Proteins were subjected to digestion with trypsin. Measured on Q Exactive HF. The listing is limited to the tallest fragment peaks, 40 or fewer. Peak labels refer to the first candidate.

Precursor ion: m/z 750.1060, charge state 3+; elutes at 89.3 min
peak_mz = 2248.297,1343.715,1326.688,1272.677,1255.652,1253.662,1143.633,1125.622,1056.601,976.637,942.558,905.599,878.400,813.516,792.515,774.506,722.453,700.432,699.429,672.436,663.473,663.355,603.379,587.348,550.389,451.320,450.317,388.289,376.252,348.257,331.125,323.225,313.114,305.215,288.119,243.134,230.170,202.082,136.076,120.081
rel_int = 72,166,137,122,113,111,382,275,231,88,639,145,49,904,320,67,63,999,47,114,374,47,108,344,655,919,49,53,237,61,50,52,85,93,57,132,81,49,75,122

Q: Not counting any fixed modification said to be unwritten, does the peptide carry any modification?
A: Yes, a TMTpro tag on the N-terminus and a TMTpro tag on K15.

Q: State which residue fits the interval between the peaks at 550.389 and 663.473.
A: With a residue mass of 113.084, leucine or isoleucine (L/I) matches the gap of 113.084.

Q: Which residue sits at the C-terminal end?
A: K (lysine).

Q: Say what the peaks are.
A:
202.082 internal-NS
243.134 internal-LE
288.119 internal-SEA
305.215 whole tag
313.114 internal-ENS-H2O
331.125 internal-ENS
348.257 a1
376.252 b1
451.320 y1
550.389 y2
587.348 b3
663.473 y3
672.436 a4
700.432 b4
774.506 y4-H2O
792.515 y4
813.516 b5
905.599 y5
942.558 b6
976.637 y6
1056.601 b7
1125.622 b8-H2O
1143.633 b8
1255.652 b9-NH3
1272.677 b9
1326.688 b10-NH3
1343.715 b10
2248.297 precursor

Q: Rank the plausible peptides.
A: (tmtpro)-APNILENSEALELVK(tmtpro) [very high]

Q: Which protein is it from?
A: Gamma-enolase (Eno2, P07323), residues 214 to 228.

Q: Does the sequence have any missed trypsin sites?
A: None were missed.